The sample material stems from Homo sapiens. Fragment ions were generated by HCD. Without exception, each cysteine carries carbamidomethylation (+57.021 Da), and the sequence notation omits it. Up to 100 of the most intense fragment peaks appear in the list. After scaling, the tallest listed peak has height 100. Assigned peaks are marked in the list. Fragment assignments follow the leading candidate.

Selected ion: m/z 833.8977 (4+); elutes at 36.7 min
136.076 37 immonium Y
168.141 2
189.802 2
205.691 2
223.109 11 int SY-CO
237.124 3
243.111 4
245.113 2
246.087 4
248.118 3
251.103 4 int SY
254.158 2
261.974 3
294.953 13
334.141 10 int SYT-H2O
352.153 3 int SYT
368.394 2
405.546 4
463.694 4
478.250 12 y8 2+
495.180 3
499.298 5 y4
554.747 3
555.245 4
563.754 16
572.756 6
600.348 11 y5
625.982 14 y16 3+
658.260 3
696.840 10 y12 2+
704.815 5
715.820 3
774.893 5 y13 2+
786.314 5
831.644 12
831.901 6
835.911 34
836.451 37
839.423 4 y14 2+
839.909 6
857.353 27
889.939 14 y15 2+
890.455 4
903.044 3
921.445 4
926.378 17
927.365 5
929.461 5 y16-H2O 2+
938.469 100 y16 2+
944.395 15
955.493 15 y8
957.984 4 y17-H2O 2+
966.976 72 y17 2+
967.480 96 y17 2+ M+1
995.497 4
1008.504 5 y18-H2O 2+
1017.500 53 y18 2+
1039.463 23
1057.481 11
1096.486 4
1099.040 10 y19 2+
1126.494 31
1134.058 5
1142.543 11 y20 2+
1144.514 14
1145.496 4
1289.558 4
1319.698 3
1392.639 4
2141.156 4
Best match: WPQTHQASISYTGPTERPPNEPEETPVQR (strong, 90%)
PTMs: none; Mass error: -7.2 ppm; Bonds covered: 12 of 28; Protein: Acylglycerol kinase, mitochondrial (AGK, Q53H12); Protein positions: 244-272; Measured neutral mass: 3331.562 Da